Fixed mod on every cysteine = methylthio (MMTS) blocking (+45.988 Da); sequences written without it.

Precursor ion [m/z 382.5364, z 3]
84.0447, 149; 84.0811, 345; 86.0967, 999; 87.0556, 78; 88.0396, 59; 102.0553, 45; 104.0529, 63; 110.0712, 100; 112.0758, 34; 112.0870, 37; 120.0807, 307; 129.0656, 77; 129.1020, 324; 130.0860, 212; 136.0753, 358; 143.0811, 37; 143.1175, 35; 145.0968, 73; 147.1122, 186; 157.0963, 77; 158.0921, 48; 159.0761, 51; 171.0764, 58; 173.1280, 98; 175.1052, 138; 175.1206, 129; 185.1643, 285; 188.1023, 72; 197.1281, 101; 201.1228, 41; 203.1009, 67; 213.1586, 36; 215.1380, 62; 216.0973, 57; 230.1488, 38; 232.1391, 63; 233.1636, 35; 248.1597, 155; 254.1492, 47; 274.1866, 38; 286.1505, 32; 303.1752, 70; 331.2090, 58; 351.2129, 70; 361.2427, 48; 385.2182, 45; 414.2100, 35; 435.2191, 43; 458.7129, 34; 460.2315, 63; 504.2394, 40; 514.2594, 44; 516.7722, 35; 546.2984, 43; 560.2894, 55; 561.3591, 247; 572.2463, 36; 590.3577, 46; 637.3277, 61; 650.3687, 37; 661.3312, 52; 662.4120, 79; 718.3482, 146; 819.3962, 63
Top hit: LVNTGFEHTK
How sure: 99%
Share of listed intensity explained: 57%
Bonds covered: 8 of 9
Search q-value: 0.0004
Protein: Biotin--protein ligase (BPL1, P48445)
Location: 508-517
Taxon: Saccharomyces cerevisiae
Order not fixed by the main ion series: L1-V2
Fragment ions: L/I immonium (86.0967), K-NH3 immonium (84.0811), y1-H2O (129.1020), F immonium (120.0807), a2 (185.1643), y1-NH3 (130.0860), y1 (147.1122), y2 (248.1597), E-H2O immonium (84.0447), y6 (718.3482), H immonium (110.0712), N immonium (87.0556), internal NT-CO (188.1023), y7 (819.3962), internal NT (216.0973), y5 (661.3312), internal TG (159.0761), y3 (385.2182), E immonium (102.0553), y4 (514.2594), y2-H2O (230.1488), b2 (213.1586), y8-NH3(2+) (458.7129)

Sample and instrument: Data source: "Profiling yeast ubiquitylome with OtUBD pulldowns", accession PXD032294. Sample: Saccharomyces cerevisiae. Sample conditions: material: whole cell lysate, affinity pulldown eluate; medium: YPD; time: mid-exponential phase. Digestion of the proteins employed trypsin. The instrument in this experiment was Q Exactive.